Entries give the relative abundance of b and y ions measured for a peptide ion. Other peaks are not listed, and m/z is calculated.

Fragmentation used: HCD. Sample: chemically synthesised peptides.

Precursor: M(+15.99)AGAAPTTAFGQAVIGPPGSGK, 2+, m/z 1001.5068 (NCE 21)
204.13 / 2 [y2], 219.08 / 6 [b2]
276.10 / 4 [b3], 347.14 / 20 [b4]
418.18 / 64 [b5], 445.24 / 4 [y5]
515.23 / 1 [b6], 542.29 / 27 [y6]
599.31 / 68 [y7], 616.28 / 4 [b7]
712.40 / 26 [y8], 717.32 / 7 [b8]
788.36 / 9 [b9], 792.92 / 39 [y17++]
811.47 / 10 [y9], 828.44 / 19 [y18++]
863.96 / 2 [y19++], 882.50 / 8 [y10]
892.47 / 13 [y20++], 927.99 / 2 [y21++]
935.43 / 11 [b10], 1010.56 / 3 [y11]
1067.58 / 21 [y12], 1120.51 / 6 [b12]
1191.55 / 7 [b13], 1214.65 / 22 [y13]
1285.69 / 11 [y14], 1290.61 / 17 [b14]
1386.74 / 8 [y15], 1403.70 / 40 [b15]
1460.72 / 14 [b16], 1487.79 / 3 [y16]
1557.77 / 1 [b17], 1584.84 / 100 [y17]
1655.88 / 13 [y18], 1726.91 / 2 [y19]

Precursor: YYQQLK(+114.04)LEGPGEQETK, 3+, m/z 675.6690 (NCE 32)
147.11 / 28 [y1], 248.16 / 17 [y2]
327.13 / 16 [b2], 377.20 / 7 [y3]
394.69 / 26 [y7++], 423.20 / 8 [y8++]
455.19 / 10 [b3], 505.26 / 17 [y4]
583.25 / 12 [b4], 665.34 / 9 [y11++]
691.33 / 29 [y6], 696.34 / 13 [b5]
788.38 / 54 [y7], 845.40 / 100 [y8]
938.47 / 8 [b6], 974.44 / 37 [y9]
1087.53 / 41 [y10]

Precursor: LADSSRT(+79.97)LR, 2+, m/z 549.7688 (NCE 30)
175.12 / 59 [y1], 185.13 / 21 [b2]
288.20 / 100 [y2], 300.16 / 8 [b3]
400.19 / 51 [y6++], 457.71 / 19 [y7++]
493.23 / 34 [y8++], 630.32 / 22 [b6]
712.35 / 7 [y5], 811.33 / 20 [b7]
914.41 / 23 [y7]

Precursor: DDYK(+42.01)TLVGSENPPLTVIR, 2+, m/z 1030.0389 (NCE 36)
175.12 / 28 [y1], 288.20 / 8 [y2]
488.32 / 6 [y4], 564.23 / 7 [b4]
665.28 / 7 [b5], 698.46 / 6 [y6]
795.51 / 69 [y7], 909.55 / 23 [y8]
1038.59 / 7 [y9], 1125.63 / 16 [y10]
1182.65 / 100 [y11], 1281.72 / 45 [y12]
1394.80 / 16 [y13], 1495.85 / 18 [y14]

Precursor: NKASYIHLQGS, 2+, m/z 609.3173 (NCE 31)
163.07 / 4 [y2], 243.15 / 42 [b2]
291.13 / 28 [y3], 314.18 / 40 [b3]
401.21 / 14 [b4], 404.21 / 12 [y4]
407.71 / 32 [b7++], 464.26 / 16 [b8++]
528.29 / 40 [b9++], 541.27 / 50 [y5]
552.30 / 19 [y10++], 556.80 / 14 [b10++]
564.28 / 8 [b5], 654.36 / 13 [y6]
677.36 / 17 [b6], 814.42 / 29 [b7]
817.42 / 14 [y7], 904.45 / 62 [y8]
927.50 / 24 [b8], 975.49 / 100 [y9]